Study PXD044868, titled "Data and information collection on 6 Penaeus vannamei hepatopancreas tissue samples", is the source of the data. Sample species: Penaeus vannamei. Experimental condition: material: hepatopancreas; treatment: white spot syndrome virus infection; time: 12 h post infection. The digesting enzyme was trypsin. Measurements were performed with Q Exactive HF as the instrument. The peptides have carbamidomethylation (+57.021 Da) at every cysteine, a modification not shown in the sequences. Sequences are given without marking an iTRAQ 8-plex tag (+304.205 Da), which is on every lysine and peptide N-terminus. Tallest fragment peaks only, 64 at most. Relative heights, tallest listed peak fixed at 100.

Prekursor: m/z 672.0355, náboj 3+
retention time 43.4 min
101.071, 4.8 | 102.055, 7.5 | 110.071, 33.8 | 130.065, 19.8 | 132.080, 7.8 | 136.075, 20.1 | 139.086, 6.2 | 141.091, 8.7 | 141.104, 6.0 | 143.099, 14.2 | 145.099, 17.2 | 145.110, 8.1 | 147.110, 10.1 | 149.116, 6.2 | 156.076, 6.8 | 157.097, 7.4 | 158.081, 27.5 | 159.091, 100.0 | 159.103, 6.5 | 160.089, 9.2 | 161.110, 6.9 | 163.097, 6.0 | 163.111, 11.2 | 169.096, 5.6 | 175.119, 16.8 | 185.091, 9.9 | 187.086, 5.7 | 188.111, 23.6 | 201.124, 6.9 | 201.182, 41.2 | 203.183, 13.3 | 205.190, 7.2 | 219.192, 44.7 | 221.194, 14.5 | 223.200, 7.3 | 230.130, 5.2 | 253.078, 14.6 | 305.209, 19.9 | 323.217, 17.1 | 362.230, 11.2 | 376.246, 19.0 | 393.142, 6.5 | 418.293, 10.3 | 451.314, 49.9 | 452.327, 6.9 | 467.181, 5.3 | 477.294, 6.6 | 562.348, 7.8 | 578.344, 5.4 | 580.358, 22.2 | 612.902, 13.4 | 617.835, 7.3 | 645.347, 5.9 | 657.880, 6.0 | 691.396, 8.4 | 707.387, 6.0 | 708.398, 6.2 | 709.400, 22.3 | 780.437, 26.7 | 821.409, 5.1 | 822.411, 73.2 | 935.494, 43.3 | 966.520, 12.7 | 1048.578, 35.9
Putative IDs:
#1 ATTEDILWAQ[Deamidated]EK, 0.99
PTMs: deamidation on Q10 | Molecular formula: C76[13C]14H144N20[15N]2O29 | Precursor error: -1.6 ppm | Matched intensity: 46% | Protein: Uncharacterized protein (C7M84_015402, A0A3R7MP64)
Peaks accounted for:
101.071, 4.8 n/a | 102.055, 7.5 Imm-E | 110.071, 33.8 n/a | 130.065, 19.8 n/a | 132.080, 7.8 n/a | 136.075, 20.1 n/a | 139.086, 6.2 n/a | 141.091, 8.7 n/a | 141.104, 6.0 n/a | 143.099, 14.2 n/a | 145.099, 17.2 n/a | 145.110, 8.1 n/a | 147.110, 10.1 n/a | 149.116, 6.2 n/a | 156.076, 6.8 n/a | 157.097, 7.4 n/a | 158.081, 27.5 n/a | 159.091, 100.0 Imm-W | 159.103, 6.5 n/a | 160.089, 9.2 n/a | 161.110, 6.9 n/a | 163.097, 6.0 n/a | 163.111, 11.2 n/a | 169.096, 5.6 n/a | 175.119, 16.8 n/a | 185.091, 9.9 n/a | 187.086, 5.7 n/a | 188.111, 23.6 n/a | 201.124, 6.9 n/a | 201.182, 41.2 n/a | 203.183, 13.3 n/a | 205.190, 7.2 n/a | 219.192, 44.7 n/a | 221.194, 14.5 n/a | 223.200, 7.3 n/a | 230.130, 5.2 n/a | 253.078, 14.6 n/a | 305.209, 19.9 cleaved tag | 323.217, 17.1 n/a | 362.230, 11.2 n/a | 376.246, 19.0 b1 | 393.142, 6.5 n/a | 418.293, 10.3 n/a | 451.314, 49.9 y1 | 452.327, 6.9 n/a | 467.181, 5.3 n/a | 477.294, 6.6 b2 | 562.348, 7.8 y2-H2O | 578.344, 5.4 b3 | 580.358, 22.2 y2 | 612.902, 13.4 n/a | 617.835, 7.3 n/a | 645.347, 5.9 y8-H2O++ | 657.880, 6.0 n/a | 691.396, 8.4 y3-H2O | 707.387, 6.0 b4 | 708.398, 6.2 n/a | 709.400, 22.3 y3 | 780.437, 26.7 y4 | 821.409, 5.1 n/a | 822.411, 73.2 b5 | 935.494, 43.3 b6 | 966.520, 12.7 y5 | 1048.578, 35.9 b7